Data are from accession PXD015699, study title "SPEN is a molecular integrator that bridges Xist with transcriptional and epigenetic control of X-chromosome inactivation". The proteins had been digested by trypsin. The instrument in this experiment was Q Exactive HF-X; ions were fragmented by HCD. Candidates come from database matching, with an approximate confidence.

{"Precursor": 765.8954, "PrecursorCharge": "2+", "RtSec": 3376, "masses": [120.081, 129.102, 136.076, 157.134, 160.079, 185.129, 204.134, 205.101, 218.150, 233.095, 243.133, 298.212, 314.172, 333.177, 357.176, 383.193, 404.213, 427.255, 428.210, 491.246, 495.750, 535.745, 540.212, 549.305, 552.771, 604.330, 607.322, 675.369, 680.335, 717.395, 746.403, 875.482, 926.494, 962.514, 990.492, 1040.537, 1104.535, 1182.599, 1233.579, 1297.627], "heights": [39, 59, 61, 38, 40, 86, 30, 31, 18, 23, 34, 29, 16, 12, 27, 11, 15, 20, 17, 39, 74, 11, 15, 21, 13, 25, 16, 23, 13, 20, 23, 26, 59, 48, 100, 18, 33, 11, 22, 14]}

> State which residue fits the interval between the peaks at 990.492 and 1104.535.
Delta = 114.043; match: asparagine (N) (residue mass 114.043).

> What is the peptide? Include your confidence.
LAIENPM(+15.99)AALSAEGK 99%

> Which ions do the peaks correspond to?
990.492  y10
185.129  b2
495.750  y10 2+
129.102  y1-H2O
926.494  y10-CH4SO
491.246  y5
157.134  a2
243.133  internal IE
1104.535  y11
204.134  y2
298.212  b3
357.176  internal IEN
604.330  y6
675.369  y7
746.403  y8
1233.579  y12
427.255  b4
1040.537  b10
314.172  internal AIE
404.213  y4
552.771  y11 2+
333.177  y3
Likely interfering peptide: MTDGYSGSDLTALAK (2+), giving y2 218.150, b2 233.095, y9 875.482, y10 962.514, y12 1182.599, y13 1297.627